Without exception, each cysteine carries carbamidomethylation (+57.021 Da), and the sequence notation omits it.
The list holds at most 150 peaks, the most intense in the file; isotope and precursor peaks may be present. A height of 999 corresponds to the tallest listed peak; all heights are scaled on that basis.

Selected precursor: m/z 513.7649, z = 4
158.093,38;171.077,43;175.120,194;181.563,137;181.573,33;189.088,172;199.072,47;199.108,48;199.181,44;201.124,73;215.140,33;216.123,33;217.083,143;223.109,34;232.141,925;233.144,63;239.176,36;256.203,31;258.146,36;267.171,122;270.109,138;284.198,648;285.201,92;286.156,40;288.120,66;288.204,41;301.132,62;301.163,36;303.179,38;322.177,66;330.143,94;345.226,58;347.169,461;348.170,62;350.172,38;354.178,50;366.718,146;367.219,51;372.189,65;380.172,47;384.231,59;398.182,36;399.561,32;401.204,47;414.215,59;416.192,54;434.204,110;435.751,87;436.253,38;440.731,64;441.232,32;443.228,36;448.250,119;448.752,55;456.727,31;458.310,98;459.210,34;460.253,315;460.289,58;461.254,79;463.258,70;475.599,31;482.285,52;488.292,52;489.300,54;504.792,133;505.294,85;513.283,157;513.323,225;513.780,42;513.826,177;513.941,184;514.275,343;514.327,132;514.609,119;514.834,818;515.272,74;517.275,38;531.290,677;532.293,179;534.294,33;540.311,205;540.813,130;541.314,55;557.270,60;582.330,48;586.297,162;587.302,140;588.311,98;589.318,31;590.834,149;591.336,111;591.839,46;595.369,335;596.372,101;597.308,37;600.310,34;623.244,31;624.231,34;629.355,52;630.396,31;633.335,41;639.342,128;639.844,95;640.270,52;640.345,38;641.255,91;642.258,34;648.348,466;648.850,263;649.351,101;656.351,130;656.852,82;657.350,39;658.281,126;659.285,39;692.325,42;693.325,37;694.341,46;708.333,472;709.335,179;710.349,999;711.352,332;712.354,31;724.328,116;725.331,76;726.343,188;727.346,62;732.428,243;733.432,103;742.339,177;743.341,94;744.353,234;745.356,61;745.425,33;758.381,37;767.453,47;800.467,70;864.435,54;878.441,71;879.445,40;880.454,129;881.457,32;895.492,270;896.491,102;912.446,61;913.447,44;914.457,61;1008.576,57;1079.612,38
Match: NSK[Acetyl]NDGVDTAIYHHK[Acetyl]LR (prob. 0.85)
Chemical formula: C88H138N28O29
Precursor mass error: +5.9 ppm
Cleavages seen: 13 of 16
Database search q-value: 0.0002
Precursor neutral mass: 2051.030 Da
What each peak is:
175.120,y(1) +R
288.204,y(2) +L
458.310,y(3) +K[Acetyl]
595.369,y(4) +H
732.428,y(5) +H
366.718,y(5)++
895.492,y(6) +Y
448.250,y(6)++
1008.576,y(7) +I
504.792,y(7)++
1079.612,y(8) +A
540.311,y(8)++
590.834,y(9)++ +T
648.348,y(10)++ +D
372.189,b(3) +NSK[Acetyl]
301.132,b(5)++ +ND
658.281,b(6) +G
158.093,y(1)-NH3
639.342,y(10)-H2O++
354.178,b(3)-H2O
640.270,b(6)-H2O
641.255,b(6)-NH3
270.109,DTA-H2O internal
288.120,DTA internal
401.204,DTAI internal
414.215,IYH internal
367.219,y(5)++ iso1
448.752,y(6)++ iso1
505.294,y(7)++ iso1
540.813,y(8)++ iso1
541.314,y(8)++ iso2
591.336,y(9)++ iso1
591.839,y(9)++ iso2
596.372,y(4) iso1
639.844,y(10)-H2O++ iso1
640.345,y(10)-H2O++ iso2
642.258,b(6)-NH3 iso1
648.850,y(10)++ iso1
649.351,y(10)++ iso2
659.285,b(6) iso1
733.432,y(5) iso1
896.491,y(6) iso1

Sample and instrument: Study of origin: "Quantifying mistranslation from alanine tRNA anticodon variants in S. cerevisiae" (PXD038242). The material is from Saccharomyces cerevisiae. Sample conditions: material: cells; medium: medium lacking leucine and uracil. The sample was digested using trypsin. Acquisition details: instrument Orbitrap Eclipse, fragmentation HCD.